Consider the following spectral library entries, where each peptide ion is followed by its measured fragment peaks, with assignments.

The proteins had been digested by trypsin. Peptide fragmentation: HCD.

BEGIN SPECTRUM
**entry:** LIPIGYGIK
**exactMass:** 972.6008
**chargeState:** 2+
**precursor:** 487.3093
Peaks
86.097 | 1.000 imm L/I; 70.066 | 0.441 imm P;
199.181 | 0.366 a2; 374.224 | 0.220 y7++;
183.150 | 0.213 internal IP-CO; 537.304 | 0.203 y5;
747.440 | 0.198 y7; 136.076 | 0.112 imm Y;
147.113 | 0.107 y1; 650.388 | 0.106 y6;
201.124 | 0.095; 104.053 | 0.086;
129.103 | 0.083 y1-H2O; 72.082 | 0.083;
84.045 | 0.079; 130.087 | 0.071 y1-NH3;
175.119 | 0.070; 249.160 | 0.069;
227.176 | 0.066 b2; 84.081 | 0.064 imm K-NH3;
211.144 | 0.059 internal IP; 120.081 | 0.052;
110.072 | 0.050; 317.219 | 0.048 y3;
698.458 | 0.047; 277.155 | 0.041;
573.342 | 0.038; 102.056 | 0.037;
74.061 | 0.037; 268.166 | 0.036 internal PIG;
599.390 | 0.034; 278.114 | 0.034 internal GYG;
274.188 | 0.032; 101.072 | 0.029;
260.198 | 0.029 y2; 504.281 | 0.028;
480.284 | 0.028 y4; 229.118 | 0.027;
460.256 | 0.027; 403.234 | 0.027
END SPECTRUM
Estimated probability: 99%

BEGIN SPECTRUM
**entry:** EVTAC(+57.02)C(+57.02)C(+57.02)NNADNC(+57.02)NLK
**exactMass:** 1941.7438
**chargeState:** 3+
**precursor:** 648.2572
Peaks
201.124 | 1.000 a2; 763.337 | 0.706 y6;
834.379 | 0.469 y7; 312.155 | 0.467 b3-H2O;
183.113 | 0.447; 294.145 | 0.316;
229.117 | 0.250 b2; 321.068 | 0.247 internal C(+57.02)C(+57.02);
147.113 | 0.240 y1; 178.064 | 0.232;
275.081 | 0.219 internal C(+57.02)N; 534.276 | 0.217 y4;
365.181 | 0.206; 948.416 | 0.192 y8;
297.120 | 0.179; 374.240 | 0.167 y3;
219.114 | 0.157; 145.097 | 0.154 internal TA-CO;
383.193 | 0.148 b4-H2O; 533.237 | 0.146;
260.197 | 0.144 y2; 599.317 | 0.142;
186.088 | 0.134 internal NA; 211.108 | 0.129 b2-H2O;
389.124 | 0.126 internal C(+57.02)NN; 422.203 | 0.124;
337.188 | 0.123; 173.093 | 0.119 internal TA;
139.050 | 0.117; 232.076 | 0.117 internal AC(+57.02);
185.165 | 0.116; 1045.454 | 0.115 y9-NH3;
372.098 | 0.112; 301.188 | 0.110;
191.119 | 0.103; 1083.499 | 0.102;
330.168 | 0.100 b3; 763.203 | 0.092;
1062.471 | 0.092 y9; 746.319 | 0.091 y6-NH3
END SPECTRUM
Estimated probability: 99%

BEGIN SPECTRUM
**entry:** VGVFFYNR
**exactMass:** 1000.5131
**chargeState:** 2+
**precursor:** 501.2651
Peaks
72.082 | 1.000 imm V; 746.362 | 0.302 y5;
120.081 | 0.248 imm F; 599.294 | 0.209 y4;
157.097 | 0.136 b2; 902.452 | 0.133 y7;
86.097 | 0.128; 452.226 | 0.110 y3;
70.066 | 0.090; 129.103 | 0.088 a2;
175.119 | 0.076 y1; 136.076 | 0.068 imm Y;
219.149 | 0.061 internal VF-CO; 256.166 | 0.058 b3;
845.432 | 0.042 y6; 267.149 | 0.039 internal FF-CO;
272.135 | 0.038 y2-NH3; 211.145 | 0.038;
295.144 | 0.030 internal FF; 435.200 | 0.028 y3-NH3;
110.072 | 0.028; 247.144 | 0.025 internal VF;
84.081 | 0.023; 304.166 | 0.022 internal GVF;
289.161 | 0.021 y2; 582.267 | 0.021 y4-NH3;
186.123 | 0.020; 147.113 | 0.016;
259.144 | 0.016; 82.930 | 0.015;
729.338 | 0.015 y5-NH3; 171.113 | 0.014;
156.077 | 0.014; 418.175 | 0.014;
283.144 | 0.014; 112.087 | 0.013 imm R-NH3;
255.110 | 0.013; 102.056 | 0.012;
104.053 | 0.011; 74.061 | 0.011
END SPECTRUM
Estimated probability: 99%

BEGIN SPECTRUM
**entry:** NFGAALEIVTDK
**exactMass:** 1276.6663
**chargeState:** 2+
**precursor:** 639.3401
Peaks
120.081 | 1.000 imm F; 234.124 | 0.882 a2;
110.072 | 0.456; 1016.563 | 0.355 y10;
262.118 | 0.351 b2; 136.076 | 0.333;
302.113 | 0.313 b3-NH3; 130.065 | 0.285;
209.103 | 0.259; 175.119 | 0.240;
363.188 | 0.238 y3; 147.113 | 0.232 y1;
217.098 | 0.223; 749.343 | 0.217;
319.139 | 0.205 b3; 129.103 | 0.203 y1-H2O;
670.389 | 0.189; 462.257 | 0.188 y4;
888.508 | 0.176 y8; 704.386 | 0.155 y6;
817.466 | 0.153 y7; 185.165 | 0.142;
839.401 | 0.141; 175.087 | 0.139;
181.109 | 0.133; 285.087 | 0.132;
130.086 | 0.126 y1-NH3; 159.092 | 0.124;
862.409 | 0.123; 575.342 | 0.114 y5;
242.150 | 0.113; 290.146 | 0.111;
822.433 | 0.106; 171.113 | 0.102;
215.139 | 0.101; 442.229 | 0.101;
101.071 | 0.099; 191.118 | 0.099;
245.093 | 0.097 b2-NH3; 169.133 | 0.097
END SPECTRUM
Estimated probability: 99%

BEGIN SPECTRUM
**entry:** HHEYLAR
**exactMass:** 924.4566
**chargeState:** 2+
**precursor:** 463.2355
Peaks
110.072 | 1.000 imm H; 651.347 | 0.308 y5;
394.707 | 0.305 y6++; 788.405 | 0.182 y6;
522.304 | 0.155 y4; 175.119 | 0.153 y1;
275.125 | 0.153 b2; 258.099 | 0.144;
267.109 | 0.069 internal HE; 445.717 | 0.067;
247.130 | 0.057 a2; 386.156 | 0.054 b3-H2O;
202.109 | 0.052; 158.092 | 0.041 y1-NH3;
396.689 | 0.040; 86.097 | 0.039 imm L/I;
239.114 | 0.036 internal HE-CO; 293.114 | 0.031 internal EY;
381.685 | 0.030; 454.228 | 0.029 precursor-H2O++;
138.066 | 0.029; 70.066 | 0.028;
249.099 | 0.024 internal HE-H2O; 229.130 | 0.024 y2-NH3;
251.151 | 0.024; 72.082 | 0.023;
112.087 | 0.023 imm R-NH3; 359.240 | 0.023 y3;
246.156 | 0.021 y2; 634.328 | 0.021;
387.682 | 0.021; 83.061 | 0.020;
430.172 | 0.018 internal HEY; 232.141 | 0.018;
376.696 | 0.017; 136.076 | 0.017 imm Y;
412.163 | 0.016 internal HEY-H2O; 633.333 | 0.014 y5-H2O;
72.372 | 0.014; 567.230 | 0.014 b4
END SPECTRUM
Estimated probability: 99%